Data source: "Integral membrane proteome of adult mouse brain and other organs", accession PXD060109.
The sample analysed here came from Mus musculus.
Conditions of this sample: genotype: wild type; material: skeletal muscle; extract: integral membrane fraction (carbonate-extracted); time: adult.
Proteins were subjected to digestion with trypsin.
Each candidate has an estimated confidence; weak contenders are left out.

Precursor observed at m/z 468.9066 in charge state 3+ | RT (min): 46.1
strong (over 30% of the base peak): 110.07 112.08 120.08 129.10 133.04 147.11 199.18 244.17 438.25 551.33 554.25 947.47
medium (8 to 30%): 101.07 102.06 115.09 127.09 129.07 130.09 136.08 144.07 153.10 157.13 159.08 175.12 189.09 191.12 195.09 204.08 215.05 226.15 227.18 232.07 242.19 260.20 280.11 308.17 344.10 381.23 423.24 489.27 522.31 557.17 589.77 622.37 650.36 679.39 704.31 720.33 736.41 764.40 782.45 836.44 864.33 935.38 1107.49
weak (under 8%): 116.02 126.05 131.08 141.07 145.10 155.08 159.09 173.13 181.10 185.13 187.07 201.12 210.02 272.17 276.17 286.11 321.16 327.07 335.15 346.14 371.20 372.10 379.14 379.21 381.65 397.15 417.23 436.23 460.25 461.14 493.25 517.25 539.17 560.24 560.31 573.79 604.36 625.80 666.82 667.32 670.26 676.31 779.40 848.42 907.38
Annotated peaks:
147.11 y1 +K
244.17 y2 +P
381.23 y3 +H
191.12 y3^2
438.25 y4 +G
551.33 y5 +L
276.17 y5^2
622.37 y6 +A
679.39 y7 +G
736.41 y8 +G
947.47 y11 +D[Dehydrated]GG
1107.49 y12 +C[Carbamidomethyl]
554.25 y12^2
589.77 y13^2 +A
227.18 b2 +II
129.10 y1-18
130.09 y1-17
226.15 y2-18
199.18 a2
308.17 internal LGH
372.10 internal C[Carbamidomethyl]D[Dehydrated]GG
379.21 internal ALGH
110.07 imm. H
133.04 imm. C(cam)
Proposed peptides:
* IIAC[Carbamidomethyl]D[Dehydrated]GGGGALGHPK - fairly high
Chemical formula: C60H97N19O18S
Share of listed intensity explained: 48%
Bonds covered: 11 of 14
Order taken from the database: D5-G7